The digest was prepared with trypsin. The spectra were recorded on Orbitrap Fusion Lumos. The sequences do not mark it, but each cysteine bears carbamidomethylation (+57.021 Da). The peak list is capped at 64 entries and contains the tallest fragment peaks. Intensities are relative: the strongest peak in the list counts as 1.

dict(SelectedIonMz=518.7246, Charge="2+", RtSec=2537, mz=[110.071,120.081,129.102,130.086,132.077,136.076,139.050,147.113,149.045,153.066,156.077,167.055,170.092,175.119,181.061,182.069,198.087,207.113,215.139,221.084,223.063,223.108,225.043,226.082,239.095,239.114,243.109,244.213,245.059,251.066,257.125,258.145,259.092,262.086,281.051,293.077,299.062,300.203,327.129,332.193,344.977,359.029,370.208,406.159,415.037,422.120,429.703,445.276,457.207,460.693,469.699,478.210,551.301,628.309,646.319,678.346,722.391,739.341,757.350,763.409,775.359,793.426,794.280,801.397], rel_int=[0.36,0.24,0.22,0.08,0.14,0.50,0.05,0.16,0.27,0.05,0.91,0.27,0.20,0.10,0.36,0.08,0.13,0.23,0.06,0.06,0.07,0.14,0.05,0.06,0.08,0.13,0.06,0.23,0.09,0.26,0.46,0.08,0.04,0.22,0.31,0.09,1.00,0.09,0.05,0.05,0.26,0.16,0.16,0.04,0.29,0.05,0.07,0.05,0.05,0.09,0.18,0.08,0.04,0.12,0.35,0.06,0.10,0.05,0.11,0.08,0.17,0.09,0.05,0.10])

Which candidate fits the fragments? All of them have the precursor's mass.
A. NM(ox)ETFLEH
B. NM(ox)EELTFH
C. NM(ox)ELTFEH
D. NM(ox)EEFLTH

It is D, NM(ox)EEFLTH. Counting the matched b and y ions gives 4 for A, 4 for B, 4 for C and 6 for D.

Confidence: 0.99
Peak assignments:
110.071  imm. H
120.081  imm. F
156.077  y1
198.087  b2-CH4SO
239.114  y2-H2O
245.059  b2-NH3
257.125  y2
262.086  b2
327.129  b3-CH4SO
370.208  y3
406.159  EEF internal
628.309  y5-H2O
646.319  y5
757.350  y6-H2O
775.359  y6